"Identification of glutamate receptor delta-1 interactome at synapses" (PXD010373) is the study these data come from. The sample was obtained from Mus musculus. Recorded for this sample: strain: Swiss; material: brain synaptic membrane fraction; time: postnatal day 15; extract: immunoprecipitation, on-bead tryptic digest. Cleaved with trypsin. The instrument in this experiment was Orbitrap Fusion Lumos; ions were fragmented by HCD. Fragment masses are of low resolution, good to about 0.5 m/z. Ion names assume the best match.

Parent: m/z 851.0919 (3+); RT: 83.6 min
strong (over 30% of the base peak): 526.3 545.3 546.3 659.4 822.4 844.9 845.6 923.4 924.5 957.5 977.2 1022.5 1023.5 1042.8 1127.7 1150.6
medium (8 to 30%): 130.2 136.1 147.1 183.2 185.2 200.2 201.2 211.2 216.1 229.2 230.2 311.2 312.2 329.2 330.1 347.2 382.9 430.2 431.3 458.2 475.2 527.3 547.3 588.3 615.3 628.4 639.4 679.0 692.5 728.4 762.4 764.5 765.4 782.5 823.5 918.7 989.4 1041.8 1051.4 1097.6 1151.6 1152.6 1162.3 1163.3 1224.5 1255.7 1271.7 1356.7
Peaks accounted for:
136.1 → Y immonium
147.1 → y1
201.2 → a2
229.2 → b2
312.2 → b3-H2O
430.2 → a4
458.2 → b4
545.3 → b5
546.3 → y5
547.3 → y5 isotope
659.4 → y6
692.5 → b13-H2O++
822.4 → y7
823.5 → y7 isotope
923.4 → y8
924.5 → y8 isotope
989.4 → b9
1022.5 → y9
1023.5 → y9 isotope
1150.6 → y10
1151.6 → y10 isotope
1162.3 → y21++
Proposed peptide: DLTQSPEMSPTTIQVTYLPSSQK - very strong
Theoretical neutral mass: 2550.2523 Da | Mass error: +0.6 ppm | Explained intensity: 43% | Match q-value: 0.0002